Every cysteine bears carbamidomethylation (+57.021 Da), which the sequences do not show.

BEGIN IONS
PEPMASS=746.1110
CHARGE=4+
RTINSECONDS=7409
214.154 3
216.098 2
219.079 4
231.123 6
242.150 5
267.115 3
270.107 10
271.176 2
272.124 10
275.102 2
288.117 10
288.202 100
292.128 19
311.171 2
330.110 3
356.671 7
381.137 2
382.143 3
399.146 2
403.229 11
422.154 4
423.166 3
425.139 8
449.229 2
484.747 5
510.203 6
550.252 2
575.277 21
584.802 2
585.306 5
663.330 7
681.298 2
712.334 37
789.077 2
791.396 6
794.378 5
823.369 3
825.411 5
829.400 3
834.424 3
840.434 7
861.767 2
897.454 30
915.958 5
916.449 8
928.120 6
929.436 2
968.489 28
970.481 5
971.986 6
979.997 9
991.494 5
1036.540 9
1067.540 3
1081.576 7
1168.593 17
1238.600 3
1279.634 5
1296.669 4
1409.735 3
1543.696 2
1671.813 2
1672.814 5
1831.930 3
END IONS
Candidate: AEAESMYQIKYEELQSLAGKHGDDLR (near certain, 99%)
Mods: none
Elemental formula: C128H201N35O45S
Monoisotopic mass: 2980.4237 Da
Error: -2.9 ppm
Intensity explained: 80%
Cleavages seen: 16 of 25
Source protein: Keratin, type II cytoskeletal 8 (KRT8, P05787)
Species: Homo sapiens
Measured neutral mass: 2980.415 Da
Order not shown by the fragments: A1-A3, E4-Q8, G22-D23, L25-R26
Peak identities:
- 288.20: y2
- 403.23: y3
- 575.28: y5
- 712.33: y6
- 356.67: y6 2+
- 840.43: y7
- 897.45: y8
- 449.23: y8 2+
- 968.49: y9
- 484.75: y9 2+
- 1081.58: y10
- 1168.59: y11
- 584.80: y11 2+
- 1296.67: y12
- 1409.74: y13
- 834.42: y15 2+
- 915.96: y16 2+
- 980.00: y17 2+
- 1036.54: y18 2+
- 272.12: b3
- 271.18: y2-NH3
- 1279.63: y12-NH3
- 825.41: y15-H2O 2+
- 1238.60: y21-H2O 2+
- 214.15: QI-CO internal
- 216.10: QS internal
- 219.08: SM internal
- 242.15: QI internal
- 270.11: AES-H2O internal
- 288.12: AES internal
- 292.13: YQ internal
- 382.14: SMY internal
- 422.15: YEE internal
- 423.17: MYQ internal
- 425.14: HGDD internal
- 510.20: SMYQ internal
- 550.25: KYEE internal

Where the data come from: The sample comes from Homo sapiens. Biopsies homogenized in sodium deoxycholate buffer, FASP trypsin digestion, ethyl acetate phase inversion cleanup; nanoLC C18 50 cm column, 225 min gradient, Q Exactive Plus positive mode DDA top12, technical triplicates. Experimental condition: material: colon mucosa biopsy (sigmoid); clinical group: ulcerative colitis (non-inflamed tissue); method: nanoLC C18, Q Exactive Plus, positive DDA, label-free. Proteins were cut into peptides with trypsin. Tandem mass spectra were obtained by HCD.